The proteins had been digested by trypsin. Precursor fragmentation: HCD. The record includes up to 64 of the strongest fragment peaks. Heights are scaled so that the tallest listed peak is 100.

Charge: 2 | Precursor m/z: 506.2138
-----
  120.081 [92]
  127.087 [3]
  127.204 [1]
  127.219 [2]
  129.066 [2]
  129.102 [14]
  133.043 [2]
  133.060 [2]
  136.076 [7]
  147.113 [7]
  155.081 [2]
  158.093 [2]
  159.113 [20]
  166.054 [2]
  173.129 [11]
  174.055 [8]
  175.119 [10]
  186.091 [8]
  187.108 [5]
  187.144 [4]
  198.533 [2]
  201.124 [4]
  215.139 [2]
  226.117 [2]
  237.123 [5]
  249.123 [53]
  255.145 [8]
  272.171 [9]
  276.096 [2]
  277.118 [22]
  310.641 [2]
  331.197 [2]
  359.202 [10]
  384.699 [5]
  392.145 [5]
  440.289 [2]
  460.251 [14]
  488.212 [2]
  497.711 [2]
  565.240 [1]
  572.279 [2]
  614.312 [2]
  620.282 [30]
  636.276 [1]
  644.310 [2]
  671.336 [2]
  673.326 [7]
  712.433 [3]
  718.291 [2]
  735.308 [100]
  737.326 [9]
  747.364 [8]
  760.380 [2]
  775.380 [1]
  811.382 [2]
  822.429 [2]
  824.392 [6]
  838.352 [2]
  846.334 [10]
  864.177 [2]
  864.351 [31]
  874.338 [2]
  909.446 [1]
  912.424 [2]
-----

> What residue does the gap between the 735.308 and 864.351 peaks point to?
The difference is 129.043, which corresponds to glutamate (E), residue mass 129.043.

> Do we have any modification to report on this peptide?
Modified: yes (carbamidomethylation on C4).

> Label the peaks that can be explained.
175.119 is y1+, 272.171 is y2+, 359.202 is y3+, 460.251 is y4+, 620.282 is y5+, 310.641 is y5++, 735.308 is y6+, 864.351 is y7+, 277.118 is b2+, 392.145 is b3+, 158.093 is y1-NH3+, 255.145 is y2-NH3+, 846.334 is y7-H2O+, 249.123 is a2+, 120.081 is F immonium, 133.043 is C(cam) immonium

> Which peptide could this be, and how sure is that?
FEDC(cam)TSPR
Match confidence: 0.99

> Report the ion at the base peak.
The peak at m/z 735.308 belongs to y6+, i.e. the last 6 residues (DCTSPR), charge 1+.

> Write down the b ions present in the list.
b2 and b3.

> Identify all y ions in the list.
y1, y2, y3, y4, y5, y6 and y7.